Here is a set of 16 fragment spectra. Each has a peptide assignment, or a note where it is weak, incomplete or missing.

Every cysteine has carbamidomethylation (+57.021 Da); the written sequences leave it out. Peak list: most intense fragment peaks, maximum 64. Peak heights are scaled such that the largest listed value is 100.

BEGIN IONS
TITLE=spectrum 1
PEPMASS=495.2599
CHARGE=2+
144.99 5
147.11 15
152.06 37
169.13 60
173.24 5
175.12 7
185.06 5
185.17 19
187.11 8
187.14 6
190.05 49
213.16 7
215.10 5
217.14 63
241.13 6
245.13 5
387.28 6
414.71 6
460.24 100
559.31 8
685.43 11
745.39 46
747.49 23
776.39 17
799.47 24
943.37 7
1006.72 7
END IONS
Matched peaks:
mz,ion
147.11,y1
217.14,a2
245.13,b2
460.24,y4
559.31,y5
745.39,y6
Possible peptides:
1) LMWVPSEK - likely
Measured neutral mass: 988.505 Da

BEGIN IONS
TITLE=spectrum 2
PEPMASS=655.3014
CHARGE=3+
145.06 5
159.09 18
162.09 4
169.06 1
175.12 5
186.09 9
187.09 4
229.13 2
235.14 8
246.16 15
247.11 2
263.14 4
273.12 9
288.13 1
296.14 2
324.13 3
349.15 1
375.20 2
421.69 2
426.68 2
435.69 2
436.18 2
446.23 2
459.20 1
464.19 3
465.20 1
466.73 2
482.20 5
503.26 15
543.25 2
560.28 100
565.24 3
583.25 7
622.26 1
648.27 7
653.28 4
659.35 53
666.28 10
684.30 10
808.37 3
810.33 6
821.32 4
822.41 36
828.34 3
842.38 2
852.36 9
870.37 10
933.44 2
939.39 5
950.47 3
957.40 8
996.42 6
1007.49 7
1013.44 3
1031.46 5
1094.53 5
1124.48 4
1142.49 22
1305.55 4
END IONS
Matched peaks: nothing assigned
Possible peptides: no peptide assigned
Measured neutral mass: 1962.882 Da

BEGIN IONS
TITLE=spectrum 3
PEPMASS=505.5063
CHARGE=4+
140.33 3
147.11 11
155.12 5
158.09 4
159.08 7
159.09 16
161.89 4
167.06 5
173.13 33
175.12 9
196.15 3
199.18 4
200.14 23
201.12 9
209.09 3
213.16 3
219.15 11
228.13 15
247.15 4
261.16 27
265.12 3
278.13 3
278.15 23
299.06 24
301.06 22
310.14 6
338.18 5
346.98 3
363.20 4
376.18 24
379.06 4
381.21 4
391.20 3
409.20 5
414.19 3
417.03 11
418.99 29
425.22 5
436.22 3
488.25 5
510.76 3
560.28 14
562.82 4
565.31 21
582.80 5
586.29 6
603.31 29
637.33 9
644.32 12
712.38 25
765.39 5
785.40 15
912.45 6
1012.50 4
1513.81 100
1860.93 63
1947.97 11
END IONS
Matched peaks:
mz,ion
158.09,y1-NH3
159.08,b2
175.12,y1
338.18,y2
391.20,VQY internal
425.22,y6^2
565.31,y4
582.80,y9^2
712.38,y5
1860.93,y15
1947.97,y16
Possible peptides:
1) ASSIRNPESLDHFVQYR - confident
Formula: C88H135N27O28
Error: -0.4 ppm
Matched intensity: 22%
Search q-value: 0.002
Measured neutral mass: 2017.996 Da
Residues the ladder does not order: S3-E8, S9-D11, V14-Q15

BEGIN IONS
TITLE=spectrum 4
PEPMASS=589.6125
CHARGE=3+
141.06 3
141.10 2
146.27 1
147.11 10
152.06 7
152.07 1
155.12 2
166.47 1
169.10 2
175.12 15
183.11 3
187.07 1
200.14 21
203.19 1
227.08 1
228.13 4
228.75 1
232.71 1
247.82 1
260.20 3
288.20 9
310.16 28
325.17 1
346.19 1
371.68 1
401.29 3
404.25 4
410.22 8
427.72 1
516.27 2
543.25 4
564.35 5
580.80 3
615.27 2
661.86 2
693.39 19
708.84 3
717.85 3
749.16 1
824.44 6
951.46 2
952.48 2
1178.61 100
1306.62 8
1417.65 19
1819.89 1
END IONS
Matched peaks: nothing assigned
Possible peptides: not identified
Measured neutral mass: 1765.816 Da

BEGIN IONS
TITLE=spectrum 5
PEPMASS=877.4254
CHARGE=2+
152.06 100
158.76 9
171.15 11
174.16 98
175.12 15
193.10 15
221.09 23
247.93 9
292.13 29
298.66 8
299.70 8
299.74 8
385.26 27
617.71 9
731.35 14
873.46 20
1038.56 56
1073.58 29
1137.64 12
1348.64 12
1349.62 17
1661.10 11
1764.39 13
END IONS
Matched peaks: nothing assigned
Possible peptides: unassigned
Measured neutral mass: 1752.836 Da

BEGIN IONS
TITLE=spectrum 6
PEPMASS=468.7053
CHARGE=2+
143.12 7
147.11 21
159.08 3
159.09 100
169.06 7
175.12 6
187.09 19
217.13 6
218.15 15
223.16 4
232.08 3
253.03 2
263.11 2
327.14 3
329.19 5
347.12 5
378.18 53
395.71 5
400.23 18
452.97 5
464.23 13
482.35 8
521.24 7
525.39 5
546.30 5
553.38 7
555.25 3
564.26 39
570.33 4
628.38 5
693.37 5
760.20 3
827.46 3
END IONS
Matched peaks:
mz,ion
147.11,y1
159.08,a2
159.09,Imm-W
169.06,b2-H2O
218.15,y2
232.08,CA internal
347.12,WC internal
378.18,y3
564.26,y4
Possible peptides:
1) EGWWCAK - likely
Measured neutral mass: 935.396 Da

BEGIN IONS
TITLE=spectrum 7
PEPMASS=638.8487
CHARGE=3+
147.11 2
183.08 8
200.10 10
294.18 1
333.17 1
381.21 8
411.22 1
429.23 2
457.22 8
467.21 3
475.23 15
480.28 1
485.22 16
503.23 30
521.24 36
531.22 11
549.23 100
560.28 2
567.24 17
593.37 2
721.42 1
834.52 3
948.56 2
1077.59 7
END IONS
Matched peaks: nothing assigned
Possible peptides: not identified
Measured neutral mass: 1913.524 Da

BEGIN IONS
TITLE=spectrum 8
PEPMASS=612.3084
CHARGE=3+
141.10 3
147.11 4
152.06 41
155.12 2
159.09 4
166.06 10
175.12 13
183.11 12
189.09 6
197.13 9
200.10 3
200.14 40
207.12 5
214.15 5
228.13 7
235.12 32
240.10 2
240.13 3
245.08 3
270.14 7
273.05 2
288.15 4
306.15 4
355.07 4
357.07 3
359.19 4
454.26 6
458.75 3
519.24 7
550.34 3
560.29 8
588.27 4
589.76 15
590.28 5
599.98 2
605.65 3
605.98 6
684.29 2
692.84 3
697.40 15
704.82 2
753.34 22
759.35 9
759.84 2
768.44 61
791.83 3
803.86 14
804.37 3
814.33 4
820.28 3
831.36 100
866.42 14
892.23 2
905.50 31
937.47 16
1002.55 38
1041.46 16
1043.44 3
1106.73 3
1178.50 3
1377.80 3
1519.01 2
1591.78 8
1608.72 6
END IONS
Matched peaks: nothing assigned
Possible peptides: no reliable match
Measured neutral mass: 1833.903 Da

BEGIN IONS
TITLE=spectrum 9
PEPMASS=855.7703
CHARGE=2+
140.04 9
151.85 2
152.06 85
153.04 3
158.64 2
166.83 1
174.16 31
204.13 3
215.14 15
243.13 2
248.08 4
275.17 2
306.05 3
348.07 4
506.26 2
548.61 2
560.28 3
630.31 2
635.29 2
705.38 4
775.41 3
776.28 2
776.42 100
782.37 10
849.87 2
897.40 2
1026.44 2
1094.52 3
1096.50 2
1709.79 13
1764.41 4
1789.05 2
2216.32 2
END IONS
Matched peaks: nothing assigned
Possible peptides: unidentified
Measured neutral mass: 1709.526 Da

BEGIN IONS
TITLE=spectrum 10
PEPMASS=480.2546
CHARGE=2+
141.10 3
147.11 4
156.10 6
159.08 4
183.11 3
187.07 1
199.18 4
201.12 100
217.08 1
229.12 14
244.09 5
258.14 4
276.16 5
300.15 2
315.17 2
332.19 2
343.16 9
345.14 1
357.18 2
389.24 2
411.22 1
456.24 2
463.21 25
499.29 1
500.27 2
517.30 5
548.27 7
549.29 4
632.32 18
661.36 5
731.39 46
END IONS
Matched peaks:
mz,ion
147.11,y1
201.12,a2
229.12,b2
244.09,DQ internal
258.14,y2-H2O
276.16,y2
343.16,VDQ internal
357.18,DQL internal
389.24,y3
456.24,IVDQ internal
499.29,y4-H2O
500.27,y4-NH3
517.30,y4
632.32,y5
731.39,y6
Possible peptides:
1) DIVDQLEK - probable
Formula: C41H70N10O16
Error: -2.6 ppm
Matched intensity: 75%
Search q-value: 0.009
Measured neutral mass: 958.495 Da
Residues the ladder does not order: D1-I2

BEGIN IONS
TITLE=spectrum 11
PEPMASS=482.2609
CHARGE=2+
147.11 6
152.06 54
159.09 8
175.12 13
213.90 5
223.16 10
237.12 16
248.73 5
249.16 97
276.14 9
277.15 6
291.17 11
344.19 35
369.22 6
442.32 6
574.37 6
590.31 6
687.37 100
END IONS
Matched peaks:
mz,ion
147.11,y1
249.16,a2
277.15,b2
291.17,y3
344.19,y7^2
590.31,y6
687.37,y7
Possible peptides:
1) YIPDLASGK - likely
Measured neutral mass: 962.507 Da

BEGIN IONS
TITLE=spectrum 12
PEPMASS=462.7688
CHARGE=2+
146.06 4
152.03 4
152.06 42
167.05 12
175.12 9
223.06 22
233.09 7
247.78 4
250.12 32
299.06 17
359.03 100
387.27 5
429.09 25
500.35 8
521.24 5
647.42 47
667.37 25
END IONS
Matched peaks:
mz,ion
175.12,y1
250.12,a2
387.27,y3
500.35,y4
521.24,b4-NH3
647.42,y5
Possible peptides:
1) NYFIIVR - probable
Formula: C45H69N11O10
Error: +0.2 ppm
Matched intensity: 29%
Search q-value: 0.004
Measured neutral mass: 923.523 Da
Residues the ladder does not order: N1-Y2, I5-V6

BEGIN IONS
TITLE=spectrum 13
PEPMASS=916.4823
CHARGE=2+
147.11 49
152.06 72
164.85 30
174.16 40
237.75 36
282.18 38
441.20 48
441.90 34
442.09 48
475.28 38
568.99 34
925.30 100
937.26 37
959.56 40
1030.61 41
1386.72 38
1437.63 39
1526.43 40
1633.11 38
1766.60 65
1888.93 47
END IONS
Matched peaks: nothing assigned
Possible peptides: unidentified
Measured neutral mass: 1830.950 Da

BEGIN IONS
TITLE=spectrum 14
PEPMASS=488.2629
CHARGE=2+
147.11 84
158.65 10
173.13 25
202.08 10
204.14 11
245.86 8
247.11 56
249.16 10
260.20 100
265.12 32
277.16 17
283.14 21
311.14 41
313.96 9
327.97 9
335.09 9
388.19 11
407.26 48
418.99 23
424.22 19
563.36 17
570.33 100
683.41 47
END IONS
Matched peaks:
mz,ion
147.11,y1
260.20,y2
265.12,a2
277.16,y4-NH3^2
283.14,YF-CO internal
311.14,YF internal
388.19,b3-H2O
407.26,y3
424.22,LYF internal
570.33,y4
683.41,y5
Possible peptides:
1) EYLYFLK - probable
Formula: C50H70N8O12
Error: -0.1 ppm
Matched intensity: 72%
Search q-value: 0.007
Measured neutral mass: 974.511 Da
Residues the ladder does not order: E1-Y2

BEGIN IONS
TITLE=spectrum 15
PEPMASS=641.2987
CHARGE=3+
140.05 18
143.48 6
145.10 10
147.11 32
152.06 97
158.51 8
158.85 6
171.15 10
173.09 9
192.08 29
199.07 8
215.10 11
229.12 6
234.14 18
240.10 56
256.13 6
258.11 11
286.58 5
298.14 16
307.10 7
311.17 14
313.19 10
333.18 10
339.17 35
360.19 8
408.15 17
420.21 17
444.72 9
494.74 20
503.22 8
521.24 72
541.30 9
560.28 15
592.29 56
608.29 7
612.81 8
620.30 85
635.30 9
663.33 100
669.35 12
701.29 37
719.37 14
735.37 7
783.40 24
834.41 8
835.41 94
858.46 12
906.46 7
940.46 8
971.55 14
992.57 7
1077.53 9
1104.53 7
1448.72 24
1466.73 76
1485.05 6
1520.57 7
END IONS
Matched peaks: nothing assigned
Possible peptides: no confident match
Measured neutral mass: 1920.874 Da

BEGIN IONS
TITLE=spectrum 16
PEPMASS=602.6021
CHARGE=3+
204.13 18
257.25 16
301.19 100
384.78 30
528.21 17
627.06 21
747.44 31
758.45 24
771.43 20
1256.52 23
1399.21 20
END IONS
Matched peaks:
mz,ion
204.13,y3^2
Possible peptides:
1) YSSNHSECDRYFLK - unlikely
Measured neutral mass: 1804.784 Da

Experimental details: Taxonomy: Caenorhabditis elegans. Protease used: trypsin. The spectra were recorded on Q Exactive. Processing: isotope clusters collapsed and converted to charge 1; other peaks left as measured.